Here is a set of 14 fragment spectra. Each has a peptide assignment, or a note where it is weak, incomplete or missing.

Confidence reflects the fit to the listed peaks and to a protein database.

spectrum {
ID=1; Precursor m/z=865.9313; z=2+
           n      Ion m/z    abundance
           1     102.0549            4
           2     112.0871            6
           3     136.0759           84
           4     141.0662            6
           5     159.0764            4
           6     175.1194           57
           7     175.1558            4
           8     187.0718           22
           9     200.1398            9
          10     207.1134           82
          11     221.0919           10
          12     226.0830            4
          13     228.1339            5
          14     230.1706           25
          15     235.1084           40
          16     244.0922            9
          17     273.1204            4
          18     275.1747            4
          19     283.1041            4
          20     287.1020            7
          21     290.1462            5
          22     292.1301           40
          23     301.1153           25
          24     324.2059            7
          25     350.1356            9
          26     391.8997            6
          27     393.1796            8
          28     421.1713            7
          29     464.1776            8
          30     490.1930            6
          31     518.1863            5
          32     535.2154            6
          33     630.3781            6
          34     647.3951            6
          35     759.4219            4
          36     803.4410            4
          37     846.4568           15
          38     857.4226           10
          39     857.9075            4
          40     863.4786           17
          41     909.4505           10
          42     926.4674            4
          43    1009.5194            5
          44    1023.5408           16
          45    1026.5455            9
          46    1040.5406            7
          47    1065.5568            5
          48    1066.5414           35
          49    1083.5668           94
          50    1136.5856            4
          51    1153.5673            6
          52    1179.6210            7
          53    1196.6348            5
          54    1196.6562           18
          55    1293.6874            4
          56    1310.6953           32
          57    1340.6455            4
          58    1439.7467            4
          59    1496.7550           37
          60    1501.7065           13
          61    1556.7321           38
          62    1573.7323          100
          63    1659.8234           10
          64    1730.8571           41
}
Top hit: AYGENIGYSEK(+229.16)DR, firm
Modifications: a TMT 6/10/11-plex tag on K11; Share of listed intensity explained: 76%; Precursor neutral mass: 1729.848 Da
Assigned peaks: 1083.5668 [y7]; 136.0759 [immonium Y]; 207.1134 [a2]; 175.1194 [y1]; 1730.8571 [prec]; 292.1301 [b3]; 235.1084 [b2]; 1496.7550 [y11]; 1066.5414 [y7-NH3]; 1310.6953 [y9]; 230.1706 [whole tag]; 301.1153 [int GEN]; 187.0718 [int GE]; 1196.6562 [y8]; 863.4786 [y5]; 846.4568 [y5-NH3]; 857.4226 [prec-NH3^2]; 1659.8234 [y12]; 221.0919 [int YG]; 244.0922 [int EN]; 350.1356 [int YGE]; 1026.5455 [y6]; 200.1398 [int NI-CO]; 393.1796 [a4]; 464.1776 [int YGEN]; 421.1713 [b4]; 1179.6210 [y8-NH3]; 535.2154 [b5]; 630.3781 [y3-NH3]; 112.0871 [immonium R-NH3]; 1065.5568 [y7-H2O]; 518.1863 [b5-NH3]; 290.1462 [y2]; 228.1339 [int NI]; 1009.5194 [y6-NH3]; 283.1041 [int GEN-H2O]; 159.0764 [int GE-CO]; 226.0830 [int EN-H2O]; 273.1204 [y2-NH3]; 1439.7467 [y10]; 102.0549 [immonium E]; 759.4219 [y4-NH3]

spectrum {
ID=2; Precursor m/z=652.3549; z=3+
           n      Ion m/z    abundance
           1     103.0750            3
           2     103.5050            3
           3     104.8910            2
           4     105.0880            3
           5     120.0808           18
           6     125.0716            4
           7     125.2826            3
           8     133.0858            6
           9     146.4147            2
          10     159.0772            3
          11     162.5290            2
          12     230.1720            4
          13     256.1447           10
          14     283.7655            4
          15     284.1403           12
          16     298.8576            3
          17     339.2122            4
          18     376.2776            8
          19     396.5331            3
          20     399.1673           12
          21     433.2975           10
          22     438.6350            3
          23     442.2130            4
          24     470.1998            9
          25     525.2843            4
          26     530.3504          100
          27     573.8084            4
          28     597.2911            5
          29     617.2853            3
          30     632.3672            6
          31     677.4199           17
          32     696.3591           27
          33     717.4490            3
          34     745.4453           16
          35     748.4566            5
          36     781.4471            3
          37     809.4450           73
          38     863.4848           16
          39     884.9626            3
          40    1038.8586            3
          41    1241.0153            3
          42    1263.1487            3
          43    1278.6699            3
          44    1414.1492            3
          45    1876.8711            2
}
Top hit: (+229.16)-M(+15.99)YGVLPWN(+0.98)AFPGK(+229.16), firm
Modifications: a TMT 6/10/11-plex tag on the N-terminus, oxidation on M1, deamidation on N8 and a TMT 6/10/11-plex tag on K13; Share of listed intensity explained: 80%; Precursor neutral mass: 1954.043 Da
Assigned peaks: 530.3504 [y3]; 809.4450 [b5]; 696.3591 [b4]; 120.0808 [immonium F]; 677.4199 [y4]; 863.4848 [y6]; 745.4453 [b5-CH4SO]; 399.1673 [int PWN(+0.98)]; 284.1403 [int PW]; 433.2975 [y2]; 256.1447 [int PW-CO]; 376.2776 [y1]; 597.2911 [b3]; 748.4566 [y5]; 339.2122 [y4^2]; 230.1720 [whole tag]; 525.2843 [y7^2]; 573.8084 [y8^2]; 781.4471 [a5]

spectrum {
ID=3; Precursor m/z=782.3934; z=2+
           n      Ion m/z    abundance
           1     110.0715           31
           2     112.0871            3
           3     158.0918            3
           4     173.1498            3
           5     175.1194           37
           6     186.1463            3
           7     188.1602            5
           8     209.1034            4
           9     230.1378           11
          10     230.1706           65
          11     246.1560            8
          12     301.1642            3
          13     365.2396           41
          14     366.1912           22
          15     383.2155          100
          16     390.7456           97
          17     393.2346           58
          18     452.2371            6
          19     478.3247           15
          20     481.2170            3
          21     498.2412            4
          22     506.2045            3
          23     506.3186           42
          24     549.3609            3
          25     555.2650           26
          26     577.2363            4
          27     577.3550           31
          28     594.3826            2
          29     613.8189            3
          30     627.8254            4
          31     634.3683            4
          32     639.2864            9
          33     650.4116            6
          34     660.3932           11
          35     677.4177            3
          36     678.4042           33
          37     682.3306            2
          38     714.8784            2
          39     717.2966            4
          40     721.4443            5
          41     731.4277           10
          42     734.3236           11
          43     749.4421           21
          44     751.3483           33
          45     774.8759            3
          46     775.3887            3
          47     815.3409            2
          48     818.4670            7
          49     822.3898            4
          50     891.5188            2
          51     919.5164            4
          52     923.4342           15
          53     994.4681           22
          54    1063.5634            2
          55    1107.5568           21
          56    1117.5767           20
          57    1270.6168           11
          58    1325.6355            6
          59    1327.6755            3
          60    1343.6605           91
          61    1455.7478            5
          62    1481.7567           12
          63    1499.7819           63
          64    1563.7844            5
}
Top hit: (+229.16)-YLATAS(-18.01)TM(+15.99)DHAR, fair; alternatively (+229.16)-YLATAST(-18.01)M(+15.99)DHAR, speculative
Precursor neutral mass: 1562.772 Da
Assigned peaks under the best match: 383.2155 [y3]; 230.1706 [whole tag]; 393.2346 [b1]; 506.3186 [b2]; 365.2396 [a1]; 175.1194 [y1]; 678.4042 [b4]; 751.3483 [y7-CH4SO]; 577.3550 [b3]; 110.0715 [immonium H]; 366.1912 [y3-NH3]; 994.4681 [y10-CH4SO]; 749.4421 [b5]; 1107.5568 [y11-CH4SO]; 1117.5767 [b9-CH4SO]; 923.4342 [y9-CH4SO]; 478.3247 [a2]; 660.3932 [b4-H2O]; 731.4277 [b5-H2O]; 246.1560 [y2]; 818.4670 [b6]; 650.4116 [a4]; 1563.7844 [prec]; 721.4443 [a5]; 498.2412 [y4]; 822.3898 [y8-CH4SO]; 919.5164 [b7]; 209.1034 [int HA]; 481.2170 [y4-NH3]; 549.3609 [a3]; 112.0871 [immonium R-NH3]; 158.0918 [y1-NH3]; 682.3306 [y6-CH4SO]; 891.5188 [a7]; 815.3409 [y7]

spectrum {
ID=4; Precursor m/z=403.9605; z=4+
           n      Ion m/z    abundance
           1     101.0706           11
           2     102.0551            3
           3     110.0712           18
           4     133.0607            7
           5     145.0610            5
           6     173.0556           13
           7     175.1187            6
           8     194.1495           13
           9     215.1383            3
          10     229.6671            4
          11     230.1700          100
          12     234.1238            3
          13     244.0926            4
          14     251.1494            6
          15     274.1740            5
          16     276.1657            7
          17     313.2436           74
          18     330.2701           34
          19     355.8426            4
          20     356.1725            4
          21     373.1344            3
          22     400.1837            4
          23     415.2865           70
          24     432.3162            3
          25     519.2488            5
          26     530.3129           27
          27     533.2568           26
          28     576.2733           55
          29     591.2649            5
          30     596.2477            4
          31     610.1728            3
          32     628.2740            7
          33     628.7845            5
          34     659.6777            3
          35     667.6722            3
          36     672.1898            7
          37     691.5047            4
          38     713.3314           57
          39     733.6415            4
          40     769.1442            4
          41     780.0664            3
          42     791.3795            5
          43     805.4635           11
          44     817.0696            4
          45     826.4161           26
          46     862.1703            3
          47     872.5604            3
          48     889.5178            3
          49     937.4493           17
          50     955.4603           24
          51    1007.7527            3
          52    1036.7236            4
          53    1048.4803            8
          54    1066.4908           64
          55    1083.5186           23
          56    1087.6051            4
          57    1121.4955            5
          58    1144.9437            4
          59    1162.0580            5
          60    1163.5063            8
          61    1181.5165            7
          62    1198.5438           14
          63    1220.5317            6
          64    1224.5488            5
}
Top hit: K(+229.16)GDQELHGDQTR, good
Modifications: a TMT 6/10/11-plex tag on K1; Share of listed intensity explained: 72%; Precursor neutral mass: 1611.813 Da
Assigned peaks: 230.1700 [whole tag]; 415.2865 [b2]; 1066.4908 [y9-NH3]; 713.3314 [y6]; 576.2733 [y5]; 330.2701 [a1]; 530.3129 [b3]; 826.4161 [y7]; 533.2568 [y9-H2O^2]; 955.4603 [y8]; 1083.5186 [y9]; 110.0712 [immonium H]; 937.4493 [y8-H2O]; 1198.5438 [y10]; 173.0556 [int GD]; 101.0706 [immonium Q]; 1181.5165 [y10-NH3]; 276.1657 [y2]; 175.1187 [y1]; 251.1494 [int LH]; 145.0610 [int GD-CO]; 519.2488 [y4]; 591.2649 [y10-NH3^2]; 244.0926 [int DQ]; 400.1837 [y10^3]; 373.1344 [int DQE]; 102.0551 [immonium E]

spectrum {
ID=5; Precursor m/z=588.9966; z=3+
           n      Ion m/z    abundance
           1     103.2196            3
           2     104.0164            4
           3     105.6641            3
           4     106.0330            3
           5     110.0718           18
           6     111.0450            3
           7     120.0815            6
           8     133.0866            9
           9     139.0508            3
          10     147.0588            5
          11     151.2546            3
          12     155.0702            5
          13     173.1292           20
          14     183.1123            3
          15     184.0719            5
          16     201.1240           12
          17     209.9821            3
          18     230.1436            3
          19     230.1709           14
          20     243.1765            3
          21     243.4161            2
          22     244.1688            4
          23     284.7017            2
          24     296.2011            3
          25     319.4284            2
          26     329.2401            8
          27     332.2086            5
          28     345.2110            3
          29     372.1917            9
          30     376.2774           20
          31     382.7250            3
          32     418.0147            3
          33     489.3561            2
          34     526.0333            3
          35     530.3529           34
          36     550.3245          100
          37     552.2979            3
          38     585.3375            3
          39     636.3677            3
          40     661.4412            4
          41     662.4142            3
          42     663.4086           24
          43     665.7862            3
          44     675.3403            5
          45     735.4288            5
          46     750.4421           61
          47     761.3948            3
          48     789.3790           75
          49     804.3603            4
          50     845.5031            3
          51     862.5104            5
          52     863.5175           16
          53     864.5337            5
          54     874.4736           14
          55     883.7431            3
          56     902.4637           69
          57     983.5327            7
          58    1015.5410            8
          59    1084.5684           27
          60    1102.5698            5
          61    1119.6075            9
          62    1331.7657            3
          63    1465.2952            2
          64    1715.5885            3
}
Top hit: (+229.16)-VC(+71.04)GS(+27.99)NLLSIC(+71.04)K(+229.16), good
Modifications: a TMT 6/10/11-plex tag on the N-terminus, propionamide on C2, formylation on S4, propionamide on C10 and a TMT 6/10/11-plex tag on K11; Share of listed intensity explained: 68%; Precursor neutral mass: 1763.968 Da
Assigned peaks: 550.3245 [y2]; 789.3790 [b5]; 902.4637 [b6]; 750.4421 [y4]; 1084.5684 [b8-H2O]; 663.4086 [y3]; 376.2774 [y1]; 173.1292 [int LS-CO]; 863.5175 [y5]; 874.4736 [a6]; 230.1709 [whole tag]; 201.1240 [int LS]; 1015.5410 [b7]; 329.2401 [b1]; 332.2086 [y3^2]; 675.3403 [b4]; 183.1123 [int LS-H2O]

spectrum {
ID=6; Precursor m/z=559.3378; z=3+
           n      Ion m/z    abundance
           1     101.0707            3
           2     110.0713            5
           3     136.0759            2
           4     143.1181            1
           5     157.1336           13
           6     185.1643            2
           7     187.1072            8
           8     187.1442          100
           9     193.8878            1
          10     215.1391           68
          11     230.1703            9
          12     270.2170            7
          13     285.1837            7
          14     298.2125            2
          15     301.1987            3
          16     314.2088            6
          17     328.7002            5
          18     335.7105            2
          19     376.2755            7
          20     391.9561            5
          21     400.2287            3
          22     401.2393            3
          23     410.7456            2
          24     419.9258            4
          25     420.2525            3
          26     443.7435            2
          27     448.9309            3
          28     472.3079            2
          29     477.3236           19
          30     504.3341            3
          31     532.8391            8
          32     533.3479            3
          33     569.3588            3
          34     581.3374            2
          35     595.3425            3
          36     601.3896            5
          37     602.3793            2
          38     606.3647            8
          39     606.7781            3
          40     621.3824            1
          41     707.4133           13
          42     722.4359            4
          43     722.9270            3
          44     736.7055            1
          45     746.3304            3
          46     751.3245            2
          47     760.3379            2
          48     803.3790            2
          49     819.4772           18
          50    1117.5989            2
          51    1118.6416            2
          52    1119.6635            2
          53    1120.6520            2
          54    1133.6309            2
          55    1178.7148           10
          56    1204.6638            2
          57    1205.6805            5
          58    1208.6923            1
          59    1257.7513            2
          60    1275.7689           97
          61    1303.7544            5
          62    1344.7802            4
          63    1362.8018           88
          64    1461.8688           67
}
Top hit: TLVSPNK(+229.16)TETK(+229.16), firm
Modifications: a TMT 6/10/11-plex tag on K7 and a TMT 6/10/11-plex tag on K11; Share of listed intensity explained: 78%; Precursor neutral mass: 1674.992 Da
Assigned peaks: 187.1442 [a2]; 1275.7689 [y7]; 1362.8018 [y8]; 215.1391 [b2]; 1461.8688 [y9]; 477.3236 [y2]; 707.4133 [y4]; 1178.7148 [y6]; 230.1703 [whole tag]; 187.1072 [int VS]; 606.3647 [y3]; 532.8391 [y5^2]; 376.2755 [y1]; 314.2088 [b3]; 722.4359 [y9-H2O^2]; 1344.7802 [y8-H2O]; 401.2393 [b4]; 722.9270 [y9-NH3^2]; 569.3588 [int PNK(+229.16)]; 1257.7513 [y7-H2O]; 472.3079 [int NK(+229.16)]

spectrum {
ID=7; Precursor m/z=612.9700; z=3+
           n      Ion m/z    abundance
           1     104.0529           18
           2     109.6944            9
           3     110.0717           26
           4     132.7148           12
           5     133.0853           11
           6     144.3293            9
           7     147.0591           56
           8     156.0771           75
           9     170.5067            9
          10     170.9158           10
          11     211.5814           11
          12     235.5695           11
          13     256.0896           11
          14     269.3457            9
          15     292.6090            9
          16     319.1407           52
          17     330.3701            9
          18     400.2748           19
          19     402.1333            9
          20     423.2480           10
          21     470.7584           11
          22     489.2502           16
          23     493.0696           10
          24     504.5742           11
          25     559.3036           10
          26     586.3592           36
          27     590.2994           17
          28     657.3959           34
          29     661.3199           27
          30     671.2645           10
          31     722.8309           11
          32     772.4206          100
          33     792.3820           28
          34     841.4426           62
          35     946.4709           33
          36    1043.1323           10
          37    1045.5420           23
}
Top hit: (+229.16)-GLWADC(+71.04)VMATGLYH, firm
Modifications: a TMT 6/10/11-plex tag on the N-terminus and propionamide on C6; Share of listed intensity explained: 60%; Precursor neutral mass: 1835.888 Da
Assigned peaks: 772.4206 [b5]; 156.0771 [y1]; 319.1407 [y2]; 586.3592 [b3]; 657.3959 [b4]; 946.4709 [b6]; 792.3820 [y7]; 661.3199 [y6]; 110.0717 [immonium H]; 1045.5420 [b7]; 400.2748 [b2]; 104.0529 [immonium M]; 590.2994 [y5]; 489.2502 [y4]

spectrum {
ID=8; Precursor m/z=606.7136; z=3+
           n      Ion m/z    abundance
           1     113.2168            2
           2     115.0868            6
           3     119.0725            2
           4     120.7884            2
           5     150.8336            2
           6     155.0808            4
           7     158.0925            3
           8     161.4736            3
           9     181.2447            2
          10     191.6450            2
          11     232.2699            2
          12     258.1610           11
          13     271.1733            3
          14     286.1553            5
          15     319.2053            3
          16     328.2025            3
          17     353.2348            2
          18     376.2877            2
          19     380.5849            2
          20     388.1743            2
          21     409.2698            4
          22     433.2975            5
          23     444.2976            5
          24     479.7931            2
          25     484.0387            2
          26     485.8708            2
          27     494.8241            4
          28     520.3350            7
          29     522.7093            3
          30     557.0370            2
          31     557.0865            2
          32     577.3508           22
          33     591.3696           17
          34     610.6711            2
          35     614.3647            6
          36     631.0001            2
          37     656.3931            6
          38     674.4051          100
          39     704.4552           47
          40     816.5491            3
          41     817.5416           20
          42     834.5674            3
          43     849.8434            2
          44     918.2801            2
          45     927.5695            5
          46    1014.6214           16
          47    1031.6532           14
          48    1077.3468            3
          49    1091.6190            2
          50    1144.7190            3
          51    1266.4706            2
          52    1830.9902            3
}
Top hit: (+229.16)-TLFILRGLPGSGK(+229.16) as its M+1 isotope, good
Modifications: a TMT 6/10/11-plex tag on the N-terminus and a TMT 6/10/11-plex tag on K13; Share of listed intensity explained: 61%; Precursor neutral mass: 1817.119 Da (M+1 peak)
Assigned peaks: 674.4051 [y5]; 704.4552 [b4]; 577.3508 [y4]; 817.5416 [b5]; 591.3696 [b3]; 520.3350 [y3]; 656.3931 [y5-H2O]; 444.2976 [b2]; 433.2975 [y2]; 155.0808 [int PG]

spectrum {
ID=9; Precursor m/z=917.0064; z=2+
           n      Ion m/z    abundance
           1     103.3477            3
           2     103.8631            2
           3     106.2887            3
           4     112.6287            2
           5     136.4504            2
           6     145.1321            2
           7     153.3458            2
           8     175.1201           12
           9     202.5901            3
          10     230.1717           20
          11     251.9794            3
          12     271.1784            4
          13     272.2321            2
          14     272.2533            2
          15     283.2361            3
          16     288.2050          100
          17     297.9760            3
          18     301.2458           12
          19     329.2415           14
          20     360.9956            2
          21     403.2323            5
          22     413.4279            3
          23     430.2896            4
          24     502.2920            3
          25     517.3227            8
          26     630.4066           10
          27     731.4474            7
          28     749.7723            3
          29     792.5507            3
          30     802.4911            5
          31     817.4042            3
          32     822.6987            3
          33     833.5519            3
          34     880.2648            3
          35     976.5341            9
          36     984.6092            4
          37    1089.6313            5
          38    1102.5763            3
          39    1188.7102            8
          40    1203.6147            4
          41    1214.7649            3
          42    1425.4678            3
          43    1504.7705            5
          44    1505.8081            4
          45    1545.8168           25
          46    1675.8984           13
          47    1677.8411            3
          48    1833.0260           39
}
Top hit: (+229.16)-VTSLTAC(+71.04)LVNQN(+0.98)LR, firm
Modifications: a TMT 6/10/11-plex tag on the N-terminus, propionamide on C7 and deamidation on N12; Share of listed intensity explained: 74%; Precursor neutral mass: 1831.998 Da
Assigned peaks: 288.2050 [y2]; 1833.0260 [prec]; 1545.8168 [b12]; 230.1717 [whole tag]; 329.2415 [b1]; 301.2458 [a1]; 175.1201 [y1]; 630.4066 [b4]; 976.5341 [b7]; 517.3227 [b3]; 731.4474 [b5]; 802.4911 [b6]; 403.2323 [y3]; 1089.6313 [b8]; 1203.6147 [y10]; 430.2896 [b2]; 271.1784 [y2-NH3]; 1102.5763 [y9]

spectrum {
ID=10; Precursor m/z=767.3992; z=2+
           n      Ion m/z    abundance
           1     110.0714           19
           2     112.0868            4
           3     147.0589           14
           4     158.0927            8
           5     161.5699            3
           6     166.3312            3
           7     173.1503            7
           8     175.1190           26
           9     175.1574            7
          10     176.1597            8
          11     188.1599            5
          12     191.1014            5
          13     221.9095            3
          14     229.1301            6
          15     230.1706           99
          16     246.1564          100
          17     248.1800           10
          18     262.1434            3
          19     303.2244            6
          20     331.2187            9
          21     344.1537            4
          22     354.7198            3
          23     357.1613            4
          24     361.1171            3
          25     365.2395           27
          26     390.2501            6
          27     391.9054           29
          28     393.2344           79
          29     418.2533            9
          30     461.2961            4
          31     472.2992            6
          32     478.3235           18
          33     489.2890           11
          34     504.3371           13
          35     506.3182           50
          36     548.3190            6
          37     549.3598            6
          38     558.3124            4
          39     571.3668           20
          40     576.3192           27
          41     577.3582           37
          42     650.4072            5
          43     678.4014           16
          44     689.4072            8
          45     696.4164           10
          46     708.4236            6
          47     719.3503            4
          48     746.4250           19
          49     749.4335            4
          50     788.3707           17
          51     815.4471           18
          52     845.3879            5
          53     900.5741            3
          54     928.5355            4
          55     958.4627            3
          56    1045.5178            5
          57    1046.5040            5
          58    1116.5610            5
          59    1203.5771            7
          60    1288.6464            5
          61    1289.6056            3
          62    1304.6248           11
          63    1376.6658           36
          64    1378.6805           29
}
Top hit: (+229.16)-TSASIGS(-18.01)LC(+71.04)ADAR, good
Modifications: a TMT 6/10/11-plex tag on the N-terminus, dehydration on S7 and propionamide on C9; Share of listed intensity explained: 46%; Precursor neutral mass: 1532.784 Da
Assigned peaks: 246.1564 [y2]; 230.1706 [whole tag]; 576.3192 [b4]; 175.1190 [y1]; 746.4250 [b6]; 815.4471 [b7]; 788.3707 [y7]; 489.2890 [b3]; 418.2533 [b2]; 331.2187 [b1]; 158.0927 [y1-NH3]; 689.4072 [b5]; 1203.5771 [y12]; 229.1301 [y2-NH3]; 390.2501 [a2]; 303.2244 [a1]; 1045.5178 [y10]; 1116.5610 [y11]; 1288.6464 [b11]; 845.3879 [y8]; 461.2961 [a3]; 928.5355 [b8]; 112.0868 [immonium R-NH3]; 344.1537 [y3-NH3]; 558.3124 [b4-H2O]; 357.1613 [int S(-18.01)LC(+71.04)]; 719.3503 [y6]; 361.1171 [int C(+71.04)AD]; 958.4627 [y9]

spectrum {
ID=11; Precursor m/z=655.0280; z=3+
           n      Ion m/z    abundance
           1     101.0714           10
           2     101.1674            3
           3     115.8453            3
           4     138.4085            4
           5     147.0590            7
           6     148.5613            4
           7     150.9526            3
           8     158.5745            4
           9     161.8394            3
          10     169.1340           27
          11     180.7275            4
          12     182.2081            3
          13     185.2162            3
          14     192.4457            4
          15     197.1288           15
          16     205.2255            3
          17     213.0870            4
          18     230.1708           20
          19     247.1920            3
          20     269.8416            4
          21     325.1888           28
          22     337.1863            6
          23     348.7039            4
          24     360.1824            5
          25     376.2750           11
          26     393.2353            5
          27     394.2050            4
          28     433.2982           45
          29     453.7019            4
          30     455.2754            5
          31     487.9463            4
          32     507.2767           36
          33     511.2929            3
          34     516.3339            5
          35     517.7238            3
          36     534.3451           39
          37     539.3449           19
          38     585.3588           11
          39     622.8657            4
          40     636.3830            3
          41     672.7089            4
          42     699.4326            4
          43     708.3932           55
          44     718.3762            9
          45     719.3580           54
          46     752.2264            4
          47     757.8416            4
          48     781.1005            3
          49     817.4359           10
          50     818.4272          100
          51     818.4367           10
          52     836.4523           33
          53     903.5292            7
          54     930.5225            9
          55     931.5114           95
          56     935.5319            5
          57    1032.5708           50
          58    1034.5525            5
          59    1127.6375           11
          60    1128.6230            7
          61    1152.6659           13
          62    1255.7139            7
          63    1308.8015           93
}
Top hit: (+229.16)-YNPN(+0.98)VLPVQC(+71.04)TGK(+229.16), good
Modifications: a TMT 6/10/11-plex tag on the N-terminus, deamidation on N4, propionamide on C10 and a TMT 6/10/11-plex tag on K13; Share of listed intensity explained: 69%; Precursor neutral mass: 1962.062 Da
Assigned peaks: 818.4272 [b5]; 931.5114 [b6]; 708.3932 [y4]; 719.3580 [b4]; 1032.5708 [y7]; 433.2982 [y2]; 534.3451 [y3]; 507.2767 [b2]; 836.4523 [y5]; 325.1888 [int PVQ]; 169.1340 [int PV-CO]; 230.1708 [whole tag]; 197.1288 [int PV]; 1127.6375 [b8]; 376.2750 [y1]; 101.0714 [immonium Q]; 818.4367 [y5-H2O]; 1128.6230 [y8-NH3]; 516.3339 [y3-H2O]; 935.5319 [y6]; 393.2353 [b1]; 213.0870 [int PN(+0.98)]; 622.8657 [y9^2]

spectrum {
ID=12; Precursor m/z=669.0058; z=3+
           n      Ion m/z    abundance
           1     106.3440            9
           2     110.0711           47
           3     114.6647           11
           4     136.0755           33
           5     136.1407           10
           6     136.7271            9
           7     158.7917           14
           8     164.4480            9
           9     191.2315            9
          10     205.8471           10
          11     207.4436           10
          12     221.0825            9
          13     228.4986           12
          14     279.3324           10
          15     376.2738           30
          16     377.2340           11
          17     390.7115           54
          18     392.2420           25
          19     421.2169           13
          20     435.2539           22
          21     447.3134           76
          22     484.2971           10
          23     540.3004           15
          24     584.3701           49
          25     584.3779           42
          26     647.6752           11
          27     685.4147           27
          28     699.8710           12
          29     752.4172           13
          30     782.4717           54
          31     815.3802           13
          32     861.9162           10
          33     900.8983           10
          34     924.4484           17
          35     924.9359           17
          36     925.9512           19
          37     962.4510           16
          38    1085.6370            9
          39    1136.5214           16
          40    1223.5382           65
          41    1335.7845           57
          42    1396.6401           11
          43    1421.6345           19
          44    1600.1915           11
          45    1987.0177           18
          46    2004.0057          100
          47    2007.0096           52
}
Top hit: (+229.16)-FYYS(+27.99)SGSSSPTHAK(+229.16), tentative; alternatively (+229.16)-FYYSS(+27.99)GSSSPTHAK(+229.16), speculative; alternatively (+229.16)-FYYSSGS(+27.99)SSPTHAK(+229.16), speculative; alternatively (+229.16)-FYYSSGSS(+27.99)SPTHAK(+229.16), speculative
Precursor neutral mass: 2003.996 Da
Assigned peaks under the best match: 447.3134 [y2]; 1223.5382 [b9]; 782.4717 [y5]; 584.3701 [y3]; 110.0711 [immonium H]; 136.0755 [immonium Y]; 376.2738 [y1]; 685.4147 [y4]; 435.2539 [y6^2]; 1421.6345 [b11]; 1136.5214 [b8]; 962.4510 [b6]; 540.3004 [b2]; 815.3802 [b13^2]; 377.2340 [b1]

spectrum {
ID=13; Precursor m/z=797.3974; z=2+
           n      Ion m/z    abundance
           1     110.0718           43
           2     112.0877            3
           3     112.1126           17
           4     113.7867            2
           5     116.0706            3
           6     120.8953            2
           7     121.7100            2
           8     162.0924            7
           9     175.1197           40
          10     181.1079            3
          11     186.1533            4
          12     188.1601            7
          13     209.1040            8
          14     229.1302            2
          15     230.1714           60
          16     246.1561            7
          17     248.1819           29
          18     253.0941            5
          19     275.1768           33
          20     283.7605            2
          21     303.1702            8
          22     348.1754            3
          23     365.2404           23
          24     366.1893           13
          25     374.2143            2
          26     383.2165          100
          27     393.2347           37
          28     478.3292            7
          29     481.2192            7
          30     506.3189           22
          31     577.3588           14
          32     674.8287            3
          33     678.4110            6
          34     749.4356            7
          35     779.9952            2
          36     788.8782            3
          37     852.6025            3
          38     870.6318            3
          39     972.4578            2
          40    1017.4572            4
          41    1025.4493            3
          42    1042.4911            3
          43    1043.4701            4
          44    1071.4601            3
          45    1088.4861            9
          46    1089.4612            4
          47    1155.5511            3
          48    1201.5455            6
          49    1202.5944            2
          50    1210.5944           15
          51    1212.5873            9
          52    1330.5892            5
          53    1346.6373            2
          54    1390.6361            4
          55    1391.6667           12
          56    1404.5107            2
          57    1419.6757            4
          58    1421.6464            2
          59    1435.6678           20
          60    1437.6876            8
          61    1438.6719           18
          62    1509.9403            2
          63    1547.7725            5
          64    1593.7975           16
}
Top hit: (+229.16)-YLATAS(+27.99)TMDHAR, tentative; alternatively (+229.16)-YLATAST(+27.99)MDHAR, speculative
Precursor neutral mass: 1592.780 Da
Assigned peaks under the best match: 383.2165 [y3]; 230.1714 [whole tag]; 110.0718 [immonium H]; 175.1197 [y1]; 393.2347 [b1]; 365.2404 [a1]; 506.3189 [b2]; 1593.7975 [prec]; 577.3588 [b3]; 366.1893 [y3-NH3]; 1088.4861 [y10]; 209.1040 [int HA]; 478.3292 [a2]; 246.1561 [y2]; 481.2192 [y4-NH3]; 749.4356 [b5]; 1201.5455 [y11]; 678.4110 [b4]; 253.0941 [int DH]; 1017.4572 [y9]; 1419.6757 [b11]; 181.1079 [int HA-CO]; 788.8782 [prec-NH3^2]; 112.0877 [immonium R-NH3]; 674.8287 [b10^2]; 1071.4601 [y10-NH3]; 229.1302 [y2-NH3]

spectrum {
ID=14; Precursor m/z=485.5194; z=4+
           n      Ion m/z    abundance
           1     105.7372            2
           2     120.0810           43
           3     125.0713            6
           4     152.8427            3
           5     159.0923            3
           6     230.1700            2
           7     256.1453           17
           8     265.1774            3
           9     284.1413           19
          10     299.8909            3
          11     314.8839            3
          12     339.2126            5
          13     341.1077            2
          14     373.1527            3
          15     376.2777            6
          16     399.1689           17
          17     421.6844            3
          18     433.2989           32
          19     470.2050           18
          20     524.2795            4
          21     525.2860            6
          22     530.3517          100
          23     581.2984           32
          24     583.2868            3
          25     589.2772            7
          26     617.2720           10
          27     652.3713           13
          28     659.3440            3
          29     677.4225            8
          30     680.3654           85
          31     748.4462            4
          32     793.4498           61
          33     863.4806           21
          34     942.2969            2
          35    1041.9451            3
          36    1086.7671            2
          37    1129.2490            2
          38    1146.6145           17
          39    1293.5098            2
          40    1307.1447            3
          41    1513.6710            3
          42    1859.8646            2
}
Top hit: (+229.16)-MYGVLPWN(+0.98)AFPGK(+229.16), firm
Modifications: a TMT 6/10/11-plex tag on the N-terminus, deamidation on N8 and a TMT 6/10/11-plex tag on K13; Share of listed intensity explained: 90%; Precursor neutral mass: 1938.048 Da
Assigned peaks: 530.3517 [y3]; 680.3654 [b4]; 793.4498 [b5]; 120.0810 [immonium F]; 581.2984 [b3]; 433.2989 [y2]; 863.4806 [y6]; 284.1413 [int PW]; 470.2050 [int PWN(+0.98)A]; 1146.6145 [y8]; 399.1689 [int PWN(+0.98)]; 256.1453 [int PW-CO]; 652.3713 [a4]; 617.2720 [int PWN(+0.98)AF]; 677.4225 [y4]; 525.2860 [y7^2]; 376.2777 [y1]; 339.2126 [y4^2]; 748.4462 [y5]; 524.2795 [b2]; 159.0923 [immonium W]; 373.1527 [int WN(+0.98)A]; 230.1700 [whole tag]

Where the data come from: The sample comes from Mus musculus. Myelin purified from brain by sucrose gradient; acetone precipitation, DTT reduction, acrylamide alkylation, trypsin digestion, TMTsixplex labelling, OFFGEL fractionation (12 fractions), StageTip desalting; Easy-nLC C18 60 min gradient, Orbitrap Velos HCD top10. Digested with trypsin. Note that the instrument was LTQ Orbitrap Velos. Peaks come from MaxQuant's processed lists, in which most multiply charged fragments are given as 1+.